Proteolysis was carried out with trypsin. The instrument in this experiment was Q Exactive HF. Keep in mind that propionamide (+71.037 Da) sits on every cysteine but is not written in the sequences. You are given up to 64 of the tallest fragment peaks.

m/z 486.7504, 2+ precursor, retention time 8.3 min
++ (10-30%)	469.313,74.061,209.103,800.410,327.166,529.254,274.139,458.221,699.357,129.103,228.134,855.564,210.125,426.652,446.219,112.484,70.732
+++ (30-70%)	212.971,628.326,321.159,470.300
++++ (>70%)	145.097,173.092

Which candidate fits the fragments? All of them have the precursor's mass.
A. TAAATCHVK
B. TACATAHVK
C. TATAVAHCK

TATAVAHCK, listed as C.

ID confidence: 99%
Marked peaks: 321.16: y2, 458.22: y3, 529.25: y4, 628.33: y5, 699.36: y6, 800.41: y7, 173.09: b2, 274.14: b3, 129.10: y1-H2O, 327.17: b4-H2O, 74.06: a1, 145.10: a2, 209.10: internal-AH